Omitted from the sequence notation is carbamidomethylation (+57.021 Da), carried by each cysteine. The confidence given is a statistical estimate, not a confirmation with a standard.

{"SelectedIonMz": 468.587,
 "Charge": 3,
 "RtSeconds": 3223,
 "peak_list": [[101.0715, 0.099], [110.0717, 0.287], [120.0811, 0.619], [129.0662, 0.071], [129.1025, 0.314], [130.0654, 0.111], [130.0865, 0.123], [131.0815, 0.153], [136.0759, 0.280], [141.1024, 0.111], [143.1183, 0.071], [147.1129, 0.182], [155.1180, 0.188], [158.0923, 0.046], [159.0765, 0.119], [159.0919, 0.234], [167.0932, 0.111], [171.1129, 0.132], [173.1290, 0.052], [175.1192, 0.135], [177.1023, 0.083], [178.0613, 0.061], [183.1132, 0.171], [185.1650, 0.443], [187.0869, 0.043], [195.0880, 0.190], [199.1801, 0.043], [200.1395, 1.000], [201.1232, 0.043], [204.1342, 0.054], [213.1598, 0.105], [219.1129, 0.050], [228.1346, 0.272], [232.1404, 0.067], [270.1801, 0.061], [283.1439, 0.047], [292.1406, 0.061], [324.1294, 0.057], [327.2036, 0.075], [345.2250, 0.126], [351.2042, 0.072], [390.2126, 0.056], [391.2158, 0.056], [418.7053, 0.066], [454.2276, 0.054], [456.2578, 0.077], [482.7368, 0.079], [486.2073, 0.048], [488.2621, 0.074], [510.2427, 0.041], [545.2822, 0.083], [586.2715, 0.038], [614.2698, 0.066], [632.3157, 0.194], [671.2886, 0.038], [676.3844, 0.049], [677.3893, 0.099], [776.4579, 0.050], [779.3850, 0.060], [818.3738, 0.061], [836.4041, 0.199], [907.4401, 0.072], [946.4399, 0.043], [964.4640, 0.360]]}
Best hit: NIVIGAGFSGHGFK
Confidence: 99%
Chemical formula: C65H98N18O17
Share of listed intensity explained: 64%
Bonds covered: 11 of 13
Organism: Homo sapiens
Measured neutral mass: 1402.739 Da
Order not fixed by the main ion series: N1-I2, G12-F13
Ions assigned:
* 200.1395 = a2
* 120.0811 = imm(F)
* 185.1650 = int(IV-CO)
* 964.4640 = y10
* 129.1025 = y1-H2O
* 110.0717 = imm(H)
* 228.1346 = b2
* 836.4041 = y8
* 632.3157 = y6
* 195.0880 = int(GH)
* 147.1129 = y1
* 171.1129 = int(IG)
* 130.0865 = y1-NH3
* 167.0932 = int(GH-CO)
* 213.1598 = int(IV)
* 101.0715 = int(GA-CO)
* 545.2822 = y5
* 482.7368 = y10++
* 327.2036 = b3
* 488.2621 = y4
* 907.4401 = y9
* 351.2042 = y3
* 143.1183 = int(IG-CO)
* 129.0662 = int(GA)
* 418.7053 = y8++
* 270.1801 = int(VIG)
* 779.3850 = y7
* 454.2276 = y9++

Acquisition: Source organism: Homo sapiens. Experimental condition: material: liver tissue; method: LC-MS/MS, Q Exactive HF. Acquired with HCD fragmentation.